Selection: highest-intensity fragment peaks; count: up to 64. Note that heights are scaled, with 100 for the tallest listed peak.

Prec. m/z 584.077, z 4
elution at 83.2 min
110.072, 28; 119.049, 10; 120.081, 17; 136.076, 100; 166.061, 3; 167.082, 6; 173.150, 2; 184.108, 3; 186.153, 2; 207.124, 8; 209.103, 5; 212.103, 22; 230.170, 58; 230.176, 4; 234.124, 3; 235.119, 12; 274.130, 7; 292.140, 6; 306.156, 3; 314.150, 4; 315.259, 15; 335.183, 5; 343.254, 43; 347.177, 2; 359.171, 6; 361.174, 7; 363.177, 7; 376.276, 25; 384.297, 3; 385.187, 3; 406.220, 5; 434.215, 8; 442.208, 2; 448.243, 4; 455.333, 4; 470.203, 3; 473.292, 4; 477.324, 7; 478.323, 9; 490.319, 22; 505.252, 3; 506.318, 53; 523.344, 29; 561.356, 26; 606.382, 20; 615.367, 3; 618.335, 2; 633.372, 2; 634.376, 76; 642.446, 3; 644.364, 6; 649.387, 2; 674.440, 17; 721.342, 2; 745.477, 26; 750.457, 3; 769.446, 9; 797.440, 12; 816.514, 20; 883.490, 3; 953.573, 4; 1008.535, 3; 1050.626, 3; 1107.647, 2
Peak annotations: 376.276 = y(1)+ | 490.319 = y(2)+ | 561.356 = y(3)+ | 674.440 = y(4)+ | 745.477 = y(5)+ | 816.514 = y(6)+ | 953.573 = y(7)+ | 1050.626 = y(8)+ | 1107.647 = y(9)+ | 343.254 = b(1)+ | 506.318 = b(2)+ | 634.376 = b(3)+ | 797.440 = b(4)+ | 1008.535 = b(6)+ | 473.292 = y(2)-NH3+ | 315.259 = a(1)+ | 478.323 = a(2)+ | 606.382 = a(3)+ | 769.446 = a(4)+ | 184.108 = internal PN-CO | 207.124 = internal PH-CO | 209.103 = internal HA | 212.103 = internal PN | 235.119 = internal PH | 292.140 = internal GPH | 306.156 = internal PHA | 359.171 = internal PNF | 363.177 = internal AGPH | 110.072 = immonium H | 120.081 = immonium F | 136.076 = immonium Y | 230.170 = whole tag
Best candidate: [+229.1629]-LYQYPNFAGPHAALANK[+229.1629] 0.99
Monoisotopic mass: 2332.2734 Da; Explained intensity: 81%; Cleavages seen: 14 of 16; Species: Homo sapiens; Neutral mass: 2332.279 Da; Residues whose order the peaks leave open: P5-N6, F7-A8

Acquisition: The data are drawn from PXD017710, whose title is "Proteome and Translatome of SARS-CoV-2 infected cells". Biological source: Homo sapiens. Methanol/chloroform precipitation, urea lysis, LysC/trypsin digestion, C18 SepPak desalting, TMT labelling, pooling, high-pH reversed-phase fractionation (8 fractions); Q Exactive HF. Conditions of this sample: run type: fraction series; material: cells; fraction: 7. The protease here was trypsin. Acquisition details: instrument Q Exactive HF, fragmentation HCD.